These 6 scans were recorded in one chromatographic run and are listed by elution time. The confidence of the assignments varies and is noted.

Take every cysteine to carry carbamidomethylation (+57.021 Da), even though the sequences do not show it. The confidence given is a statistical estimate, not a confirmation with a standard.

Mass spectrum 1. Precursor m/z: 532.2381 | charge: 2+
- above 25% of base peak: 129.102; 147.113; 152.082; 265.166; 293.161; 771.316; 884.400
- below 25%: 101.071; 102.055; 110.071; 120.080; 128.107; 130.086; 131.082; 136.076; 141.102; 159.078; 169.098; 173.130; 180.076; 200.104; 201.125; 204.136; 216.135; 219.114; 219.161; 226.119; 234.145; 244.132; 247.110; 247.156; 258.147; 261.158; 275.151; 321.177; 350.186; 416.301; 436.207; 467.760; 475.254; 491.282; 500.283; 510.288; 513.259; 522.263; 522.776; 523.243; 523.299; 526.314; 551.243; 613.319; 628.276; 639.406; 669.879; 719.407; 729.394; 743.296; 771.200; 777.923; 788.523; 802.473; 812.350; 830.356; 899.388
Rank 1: [Acetyl]-HIGYDDSSK, probability 0.99
Share of listed intensity explained: 68%
Taxon: Homo sapiens
Ions assigned: 110.071 [immonium H] | 129.102 [y1-H2O] | 130.086 [y1-NH3] | 136.076 [immonium Y] | 147.113 [y1] | 152.082 [a1] | 180.076 [b1] | 216.135 [y2-H2O] | 234.145 [y2] | 265.166 [a2] | 275.151 [b2-H2O] | 293.161 [b2] | 321.177 [y3] | 350.186 [b3] | 436.207 [y4] | 628.276 [b5] | 743.296 [b6] | 771.316 [y7] | 884.400 [y8]

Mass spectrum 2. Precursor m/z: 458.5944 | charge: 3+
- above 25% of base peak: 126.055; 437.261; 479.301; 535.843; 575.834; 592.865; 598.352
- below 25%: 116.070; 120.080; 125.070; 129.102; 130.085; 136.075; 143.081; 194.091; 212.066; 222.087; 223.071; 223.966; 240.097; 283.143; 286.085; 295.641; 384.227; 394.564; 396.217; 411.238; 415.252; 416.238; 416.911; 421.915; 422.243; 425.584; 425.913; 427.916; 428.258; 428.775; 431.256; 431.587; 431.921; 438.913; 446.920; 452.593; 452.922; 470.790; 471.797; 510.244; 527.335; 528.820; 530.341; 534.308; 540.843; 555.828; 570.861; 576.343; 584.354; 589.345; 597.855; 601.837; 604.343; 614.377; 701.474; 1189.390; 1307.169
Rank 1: [Acetyl]-M[Oxidation]NLTRGINLRK, probability 0.99
Share of listed intensity explained: 44%
Taxon: Homo sapiens
Ions assigned: 129.102 [y1-H2O] | 130.085 [y1-NH3] | 240.097 [b2-CH4SO] | 286.085 [b2-H2O] | 428.258 [internal LTRG] | 428.775 [y7++] | 437.261 [parent-CH4SO+++] | 452.593 [parent-H2O+++] | 452.922 [parent-NH3+++] | 470.790 [y8-NH3++] | 479.301 [y8++] | 527.335 [y9-NH3++] | 530.341 [y4] | 535.843 [y9++] | 584.354 [y10-NH3++] | 592.865 [y10++]

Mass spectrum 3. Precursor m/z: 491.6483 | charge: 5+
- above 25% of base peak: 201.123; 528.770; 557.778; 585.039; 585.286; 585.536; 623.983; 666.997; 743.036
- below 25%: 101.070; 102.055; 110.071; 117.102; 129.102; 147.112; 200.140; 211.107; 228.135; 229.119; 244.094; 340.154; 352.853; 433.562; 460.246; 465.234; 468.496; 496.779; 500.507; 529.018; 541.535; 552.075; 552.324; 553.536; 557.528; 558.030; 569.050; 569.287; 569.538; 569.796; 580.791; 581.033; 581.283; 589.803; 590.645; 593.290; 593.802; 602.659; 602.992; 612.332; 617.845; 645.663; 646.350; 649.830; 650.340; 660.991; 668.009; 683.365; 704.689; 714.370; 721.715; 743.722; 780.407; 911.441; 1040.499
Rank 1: VQDLETRNAELEHQLRAM[Oxidation]ER, probability 0.90
Share of listed intensity explained: 42%
Taxon: Homo sapiens
Ions assigned: 101.070 [immonium Q] | 102.055 [immonium E] | 110.071 [immonium H] | 200.140 [a2] | 211.107 [b2-NH3] | 228.135 [b2] | 352.853 [y8+++] | 433.562 [y10+++] | 460.246 [y7++] | 528.770 [y8++] | 585.286 [b5] | 593.290 [y9++] | 623.983 [y15+++] | 649.830 [y10++] | 666.997 [y16+++] | 704.689 [y17+++] | 714.370 [y11++] | 743.036 [y18+++]

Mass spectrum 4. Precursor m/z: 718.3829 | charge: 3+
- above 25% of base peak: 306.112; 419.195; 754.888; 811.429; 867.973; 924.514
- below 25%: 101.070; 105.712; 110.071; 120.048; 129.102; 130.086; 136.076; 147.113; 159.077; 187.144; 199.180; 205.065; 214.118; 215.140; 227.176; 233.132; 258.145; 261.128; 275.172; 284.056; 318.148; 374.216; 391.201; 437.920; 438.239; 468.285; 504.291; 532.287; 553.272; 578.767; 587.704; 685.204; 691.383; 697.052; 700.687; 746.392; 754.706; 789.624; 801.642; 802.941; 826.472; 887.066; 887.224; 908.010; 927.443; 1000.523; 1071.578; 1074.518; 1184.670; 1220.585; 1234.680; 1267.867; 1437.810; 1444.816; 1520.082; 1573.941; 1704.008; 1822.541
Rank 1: TGM[Oxidation]ILLAGEITSRAAVDYQK, probability 0.90
Share of listed intensity explained: 76%
Taxon: Homo sapiens
Ions assigned: 101.070 [immonium Q] | 129.102 [y1-H2O] | 130.086 [y1-NH3] | 136.076 [immonium Y] | 147.113 [y1] | 159.077 [b2] | 187.144 [internal IT-CO] | 199.180 [internal IL-CO] | 205.065 [internal GM[Oxidation]] | 215.140 [internal IT] | 227.176 [internal IL] | 233.132 [internal M[Oxidation]I-CO] | 258.145 [y2-NH3] | 261.128 [internal M[Oxidation]I] | 275.172 [y2] | 306.112 [b3] | 318.148 [internal GM[Oxidation]I] | 391.201 [a4] | 419.195 [b4] | 438.239 [y3] | 468.285 [b5-CH4SO] | 532.287 [b5] | 697.052 [parent-CH4SO+++] | 754.888 [y14++] | 811.429 [y15++] | 867.973 [y16++] | 924.514 [y17++] | 1437.810 [b15-CH4SO]

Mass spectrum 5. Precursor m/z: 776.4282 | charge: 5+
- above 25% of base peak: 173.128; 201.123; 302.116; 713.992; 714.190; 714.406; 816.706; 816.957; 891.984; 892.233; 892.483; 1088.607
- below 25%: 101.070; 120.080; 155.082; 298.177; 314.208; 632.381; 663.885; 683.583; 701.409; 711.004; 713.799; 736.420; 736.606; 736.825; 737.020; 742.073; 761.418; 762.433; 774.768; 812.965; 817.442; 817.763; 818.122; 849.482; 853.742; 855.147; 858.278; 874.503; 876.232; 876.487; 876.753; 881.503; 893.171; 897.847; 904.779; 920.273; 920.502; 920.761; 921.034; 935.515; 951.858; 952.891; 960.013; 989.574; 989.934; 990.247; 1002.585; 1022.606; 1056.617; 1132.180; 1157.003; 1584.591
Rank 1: TVIPGM[Oxidation]PTVIPPGLTREQERAYIVQLQIEDLTRK, probability 0.60
Ions assigned: 101.070 [immonium Q] | 173.128 [a2] | 201.123 [b2] | 314.208 [b3] | 632.381 [y5] | 761.418 [y6] | 874.503 [y7] | 951.858 [y24+++] | 1088.607 [y28+++]

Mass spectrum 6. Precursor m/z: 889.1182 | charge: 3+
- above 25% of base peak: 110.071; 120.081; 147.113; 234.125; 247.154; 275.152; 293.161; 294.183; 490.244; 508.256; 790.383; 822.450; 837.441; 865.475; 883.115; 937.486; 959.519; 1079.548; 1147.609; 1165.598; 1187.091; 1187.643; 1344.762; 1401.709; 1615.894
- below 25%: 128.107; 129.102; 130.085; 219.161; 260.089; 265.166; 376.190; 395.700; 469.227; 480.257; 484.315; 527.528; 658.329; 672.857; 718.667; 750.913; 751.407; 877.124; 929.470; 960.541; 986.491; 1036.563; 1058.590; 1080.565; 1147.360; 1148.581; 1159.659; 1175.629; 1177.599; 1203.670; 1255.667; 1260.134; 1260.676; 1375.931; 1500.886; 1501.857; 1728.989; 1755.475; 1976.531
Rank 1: [Acetyl]-LHGGTPANFLDVGGGATVHQVTEAFK, probability 0.90
Share of listed intensity explained: 56%
Taxon: Homo sapiens
Ions assigned: 110.071 [immonium H] | 120.081 [immonium F] | 128.107 [a1] | 129.102 [y1-H2O] | 130.085 [y1-NH3] | 147.113 [y1] | 265.166 [a2] | 275.152 [b2-H2O] | 293.161 [b2] | 294.183 [y2] | 376.190 [internal FLD] | 395.700 [b8++] | 469.227 [b9++] | 480.257 [y8++] | 490.244 [b5-H2O] | 508.256 [b5] | 658.329 [b7-H2O] | 672.857 [y13++] | 790.383 [b8] | 822.450 [y7] | 883.115 [parent-H2O+++] | 929.470 [y18-H2O++] | 986.491 [b20++] | 1079.548 [y21++] | 1177.599 [b24-H2O++] | 1187.091 [y24++] | 1260.134 [b25++] | 1401.709 [y14]

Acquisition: organism=Homo sapiens. Protease: trypsin. Fragmentation mode: HCD.